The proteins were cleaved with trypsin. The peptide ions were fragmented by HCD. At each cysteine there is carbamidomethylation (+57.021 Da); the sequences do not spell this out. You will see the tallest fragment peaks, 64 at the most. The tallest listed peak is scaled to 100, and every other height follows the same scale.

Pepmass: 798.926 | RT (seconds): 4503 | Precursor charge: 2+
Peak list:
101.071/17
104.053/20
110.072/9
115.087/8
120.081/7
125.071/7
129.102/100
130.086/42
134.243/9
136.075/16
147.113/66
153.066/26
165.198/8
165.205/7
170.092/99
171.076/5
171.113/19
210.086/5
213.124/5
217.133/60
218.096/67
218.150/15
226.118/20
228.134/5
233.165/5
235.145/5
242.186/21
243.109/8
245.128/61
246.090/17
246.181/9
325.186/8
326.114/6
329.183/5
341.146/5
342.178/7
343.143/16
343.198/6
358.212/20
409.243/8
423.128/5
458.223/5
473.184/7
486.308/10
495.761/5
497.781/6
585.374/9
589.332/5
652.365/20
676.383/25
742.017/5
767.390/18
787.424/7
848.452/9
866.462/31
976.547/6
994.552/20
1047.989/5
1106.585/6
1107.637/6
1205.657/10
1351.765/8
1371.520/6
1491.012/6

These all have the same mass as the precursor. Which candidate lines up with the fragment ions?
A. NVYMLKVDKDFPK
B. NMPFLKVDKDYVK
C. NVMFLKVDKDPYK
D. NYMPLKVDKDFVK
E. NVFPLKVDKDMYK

Selected: B, NMPFLKVDKDYVK.

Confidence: 0.99
Fragment ions: 147.113 = y(1) +K; 246.181 = y(2) +V; 409.243 = y(3) +Y; 652.365 = y(5) +KD; 767.390 = y(6) +D; 866.462 = y(7) +V; 994.552 = y(8) +K; 497.781 = y(8)^2; 1107.637 = y(9) +L; 1351.765 = y(11) +PF; 676.383 = y(11)^2; 246.090 = b(2) +NM; 343.143 = b(3) +P; 129.102 = y(1)-H2O; 130.086 = y(1)-NH3; 848.452 = y(7)-H2O; 976.547 = y(8)-H2O; 326.114 = b(3)-NH3; 473.184 = b(4)-NH3; 218.096 = a(2); 343.198 = internal KVD; 358.212 = internal PFL; 458.223 = internal VDKD; 486.308 = internal PFLK; 585.374 = internal PFLKV; 104.053 = Imm-M; 120.081 = Imm-F; 136.075 = Imm-Y